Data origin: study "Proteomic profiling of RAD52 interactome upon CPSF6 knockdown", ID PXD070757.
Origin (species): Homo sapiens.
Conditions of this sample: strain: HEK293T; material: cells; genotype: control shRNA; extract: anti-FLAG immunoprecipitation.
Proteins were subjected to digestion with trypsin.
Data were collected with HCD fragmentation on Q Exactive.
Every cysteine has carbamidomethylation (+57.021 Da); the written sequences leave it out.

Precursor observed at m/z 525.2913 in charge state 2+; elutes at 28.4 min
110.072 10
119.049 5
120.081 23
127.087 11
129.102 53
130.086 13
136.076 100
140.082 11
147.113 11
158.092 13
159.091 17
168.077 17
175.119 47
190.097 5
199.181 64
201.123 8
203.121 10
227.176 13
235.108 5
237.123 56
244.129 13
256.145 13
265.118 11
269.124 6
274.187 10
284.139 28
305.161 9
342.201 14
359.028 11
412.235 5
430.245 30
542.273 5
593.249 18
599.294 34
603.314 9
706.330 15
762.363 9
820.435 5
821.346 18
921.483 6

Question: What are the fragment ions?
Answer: [(147.11, "y1"), (430.25, "y3"), (820.44, "y6"), (921.48, "y7"), (129.10, "y1-H2O"), (130.09, "y1-NH3"), (412.24, "y3-H2O"), (603.31, "b5-NH3"), (136.08, "imm. Y"), (159.09, "imm. W")]

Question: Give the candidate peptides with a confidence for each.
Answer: KTYLNPWK
Reliability: 0.99
Close rivals: none found